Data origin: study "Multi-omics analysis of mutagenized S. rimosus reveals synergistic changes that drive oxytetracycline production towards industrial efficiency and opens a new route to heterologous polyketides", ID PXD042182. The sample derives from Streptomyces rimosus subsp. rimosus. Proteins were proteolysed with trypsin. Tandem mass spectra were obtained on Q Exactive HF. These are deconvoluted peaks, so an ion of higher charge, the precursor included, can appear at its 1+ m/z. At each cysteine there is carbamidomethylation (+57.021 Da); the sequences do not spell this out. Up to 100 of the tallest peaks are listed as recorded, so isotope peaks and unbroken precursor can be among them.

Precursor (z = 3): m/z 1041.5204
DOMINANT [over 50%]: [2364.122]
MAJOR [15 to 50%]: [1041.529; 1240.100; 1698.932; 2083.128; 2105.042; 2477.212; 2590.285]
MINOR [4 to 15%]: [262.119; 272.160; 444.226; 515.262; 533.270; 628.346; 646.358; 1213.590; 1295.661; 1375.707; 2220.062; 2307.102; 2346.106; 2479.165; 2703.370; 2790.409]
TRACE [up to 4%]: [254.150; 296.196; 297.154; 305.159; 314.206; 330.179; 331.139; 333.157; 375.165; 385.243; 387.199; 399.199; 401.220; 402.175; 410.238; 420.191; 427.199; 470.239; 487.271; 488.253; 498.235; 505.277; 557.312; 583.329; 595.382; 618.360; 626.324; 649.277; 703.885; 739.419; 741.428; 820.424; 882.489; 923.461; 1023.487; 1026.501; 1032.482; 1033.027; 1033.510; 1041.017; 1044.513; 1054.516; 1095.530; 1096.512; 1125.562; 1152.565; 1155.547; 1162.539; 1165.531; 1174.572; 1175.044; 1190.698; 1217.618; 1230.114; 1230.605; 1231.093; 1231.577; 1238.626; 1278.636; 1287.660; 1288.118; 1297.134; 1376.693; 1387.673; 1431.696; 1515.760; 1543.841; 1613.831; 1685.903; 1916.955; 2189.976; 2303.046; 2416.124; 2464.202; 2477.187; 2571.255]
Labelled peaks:
387.20	y3 +PDR
739.42	y6 +VPR
1190.70	y11
703.89	y13²⁺ +SE
1543.84	y14 +H
1685.90	y16 +AA
923.46	y17²⁺ +C
1916.96	y18 +A
2105.04	y20 +GM
2220.06	y21 +N(deam)
2307.10	y22 +S
2364.12	y23 +G
2477.21	y24 +L
2590.29	y25 +L
1295.66	y25²⁺
2703.37	y26 +L
2790.41	y27 +S
262.12	b3 +GGF
333.16	b4 +A
420.19	b5 +S
533.27	b6 +L
646.36	b7 +L
2346.11	y23-H2O
1230.11	y24-H2O²⁺
402.18	b5-H2O
515.26	b6-H2O
628.35	b7-H2O
741.43	b8-H2O
305.16	a4
505.28	a6
618.36	a7
1041.53	prec³⁺
254.15	internal GPV
272.16	internal ASL
296.20	internal PVV
314.21	internal SLL
385.24	internal ASLL
ID: GGFASLLLGSN(deam)GMACAAHSEGPVVVVPRPDR (prob. 0.95)
Cleavages seen: 17 of 30 | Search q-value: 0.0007 | Source protein: Universal stress protein (SRIMR7_28480, A0ABY3Z7H1) | Protein positions: 110-140 | Taxon: Streptomyces rimosus | Order not fixed by the main ion series: G1-F3, G12-M13, S19-E20, G21-V25, V26-R28, P29-R31